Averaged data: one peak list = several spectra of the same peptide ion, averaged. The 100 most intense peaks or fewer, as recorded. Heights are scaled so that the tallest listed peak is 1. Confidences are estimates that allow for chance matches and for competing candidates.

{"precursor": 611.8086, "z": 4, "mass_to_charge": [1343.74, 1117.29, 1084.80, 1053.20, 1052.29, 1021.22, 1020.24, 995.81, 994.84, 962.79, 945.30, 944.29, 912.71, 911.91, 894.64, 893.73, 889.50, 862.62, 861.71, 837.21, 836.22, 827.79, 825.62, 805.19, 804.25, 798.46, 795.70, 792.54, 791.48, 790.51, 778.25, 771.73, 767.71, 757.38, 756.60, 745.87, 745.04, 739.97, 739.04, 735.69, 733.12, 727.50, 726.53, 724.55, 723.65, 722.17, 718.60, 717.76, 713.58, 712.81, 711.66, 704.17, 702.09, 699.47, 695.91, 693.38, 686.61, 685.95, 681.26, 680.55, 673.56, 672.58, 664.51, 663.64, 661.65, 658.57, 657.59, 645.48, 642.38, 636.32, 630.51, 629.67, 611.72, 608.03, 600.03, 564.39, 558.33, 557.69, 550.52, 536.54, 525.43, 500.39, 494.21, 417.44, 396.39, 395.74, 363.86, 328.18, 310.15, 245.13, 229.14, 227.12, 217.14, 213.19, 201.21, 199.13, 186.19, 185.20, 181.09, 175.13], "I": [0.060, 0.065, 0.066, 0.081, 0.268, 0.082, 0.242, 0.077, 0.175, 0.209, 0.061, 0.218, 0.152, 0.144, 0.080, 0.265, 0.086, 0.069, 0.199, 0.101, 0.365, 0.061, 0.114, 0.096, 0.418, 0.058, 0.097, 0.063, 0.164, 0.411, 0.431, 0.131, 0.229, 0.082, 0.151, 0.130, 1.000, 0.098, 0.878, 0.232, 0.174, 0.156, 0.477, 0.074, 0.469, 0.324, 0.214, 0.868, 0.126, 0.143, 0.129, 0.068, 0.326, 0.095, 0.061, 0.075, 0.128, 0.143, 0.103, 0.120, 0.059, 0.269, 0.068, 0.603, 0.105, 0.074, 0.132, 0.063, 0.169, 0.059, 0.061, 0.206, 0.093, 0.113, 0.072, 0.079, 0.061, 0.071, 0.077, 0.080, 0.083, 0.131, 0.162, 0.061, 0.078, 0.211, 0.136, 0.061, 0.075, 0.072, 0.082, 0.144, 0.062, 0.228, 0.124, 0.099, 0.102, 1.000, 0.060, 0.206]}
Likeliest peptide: LVEDTTDHVLRFEVPEM[Oxidation]IER
Posterior probability: 99%
Alternatives: none close
Modified residues: oxidation on M17; Monoisotopic mass: 2443.2053 Da; Residues the ladder does not order: L1-V2, R11-E13, I18-E19
Ion assignments:
175.13	y(1)
185.20	a(2)
213.19	b(2)
395.74	y(6)++
417.44	y(3)
558.33	b(5)
564.39	y(4)
661.65	y(10)++
663.64	y(16)+++
693.38	y(5)
702.09	y(17)+++
717.76	y(11)++
745.04	y(18)+++
767.71	y(12)++
790.51	y(6)
791.48	y(6) 13C
836.22	y(13)++
889.50	y(7)
893.73	y(14)++
944.29	y(15)++
994.84	y(16)++
1052.29	y(17)++

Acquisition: Derived from Zea mays. Precursors were fragmented using HCD. Fragments were measured at unit resolution, so match them within 0.5 m/z.